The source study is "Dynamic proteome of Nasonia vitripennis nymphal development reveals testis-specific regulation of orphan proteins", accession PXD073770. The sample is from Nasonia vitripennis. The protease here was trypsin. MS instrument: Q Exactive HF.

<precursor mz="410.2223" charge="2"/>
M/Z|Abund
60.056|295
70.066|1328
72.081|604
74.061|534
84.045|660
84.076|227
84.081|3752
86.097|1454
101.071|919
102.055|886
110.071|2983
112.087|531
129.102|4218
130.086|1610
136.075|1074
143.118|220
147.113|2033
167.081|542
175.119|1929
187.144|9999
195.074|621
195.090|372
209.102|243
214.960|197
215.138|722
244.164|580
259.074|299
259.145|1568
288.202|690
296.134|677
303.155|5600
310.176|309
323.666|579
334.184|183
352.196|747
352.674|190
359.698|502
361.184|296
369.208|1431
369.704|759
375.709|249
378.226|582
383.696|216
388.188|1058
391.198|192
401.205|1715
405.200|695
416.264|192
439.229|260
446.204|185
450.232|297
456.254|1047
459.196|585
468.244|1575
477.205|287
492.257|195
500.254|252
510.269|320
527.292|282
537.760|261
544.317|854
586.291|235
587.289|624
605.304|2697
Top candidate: TIHGTYK (prob. 0.99)
Modifications: none; Calculated monoisotopic mass: 818.4287 Da; Error: +1.7 ppm; Matched intensity: 64%; Order not shown by the fragments: G4-T5
Peaks accounted for: 147.113 is y1; 310.176 is y2; 468.244 is y4; 605.304 is y5; 303.155 is y5++; 359.698 is y6++; 215.138 is b2; 352.196 is b3; 510.269 is b5; 129.102 is y1-H2O; 130.086 is y1-NH3; 450.232 is y4-H2O; 587.289 is y5-H2O; 334.184 is b3-H2O; 492.257 is b5-H2O; 74.061 is a1; 187.144 is a2; 296.134 is int HGT; 459.196 is int HGTY; 84.081 is imm(K-NH3); 86.097 is imm(L/I); 110.071 is imm(H); 136.075 is imm(Y)